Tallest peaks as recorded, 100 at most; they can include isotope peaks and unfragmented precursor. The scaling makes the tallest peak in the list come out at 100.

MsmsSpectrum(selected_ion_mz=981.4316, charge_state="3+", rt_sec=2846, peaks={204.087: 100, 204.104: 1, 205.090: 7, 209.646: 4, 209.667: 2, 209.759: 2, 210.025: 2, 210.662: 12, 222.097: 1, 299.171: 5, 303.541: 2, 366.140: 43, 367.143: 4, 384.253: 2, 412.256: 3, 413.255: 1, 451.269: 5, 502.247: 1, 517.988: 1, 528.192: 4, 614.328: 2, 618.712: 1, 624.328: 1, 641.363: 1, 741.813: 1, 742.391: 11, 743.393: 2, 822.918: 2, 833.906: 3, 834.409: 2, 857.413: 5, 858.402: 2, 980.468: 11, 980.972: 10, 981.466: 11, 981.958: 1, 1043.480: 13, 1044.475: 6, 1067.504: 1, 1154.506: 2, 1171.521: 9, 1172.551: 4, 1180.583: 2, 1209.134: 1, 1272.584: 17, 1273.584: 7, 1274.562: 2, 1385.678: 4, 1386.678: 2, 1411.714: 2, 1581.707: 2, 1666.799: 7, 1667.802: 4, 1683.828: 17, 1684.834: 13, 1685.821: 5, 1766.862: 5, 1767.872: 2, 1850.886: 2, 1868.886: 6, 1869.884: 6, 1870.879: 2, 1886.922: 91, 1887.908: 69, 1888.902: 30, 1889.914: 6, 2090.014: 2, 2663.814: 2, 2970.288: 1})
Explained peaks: 204.087 oxonium HexNAc, 205.090 oxonium HexNAc 13C, 299.171 b3, 366.140 oxonium HexHexNAc, 367.143 oxonium HexHexNAc 13C, 412.256 b4, 451.269 y3, 528.192 oxonium Hex2HexNAc, 614.328 y4, 624.328 b6-NH3, 641.363 b6, 742.391 y5, 743.393 y5 13C, 857.413 y6, 1043.480 y8, 1044.475 y8 13C, 1154.506 y9-NH3, 1171.521 y9, 1272.584 y10, 1273.584 y10 13C, 1385.678 y11, 1386.678 y11 13C, 1683.828 Y0, 1684.834 Y0 13C, 1886.922 Y1, 2090.014 Y2
Candidates, best first: {"LAN[Glycan:HexNAc3Hex4]LTQGEDQYYLR via the M+1 peak": "90%"}
PTMs: an N-glycan of composition HexNAc3Hex4 on N3
Backbone bonds with an ion: 8 of 13
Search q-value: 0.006
From protein: Clusterin (CLU, P10909)
Location: 372-385
Observed mass: 2941.273 Da (M+1 peak)

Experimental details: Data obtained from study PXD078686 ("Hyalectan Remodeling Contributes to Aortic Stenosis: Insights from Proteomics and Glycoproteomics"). Source organism: Homo sapiens. The protease used was trypsin. The spectra come from Q Exactive HF, and fragmentation was by HCD.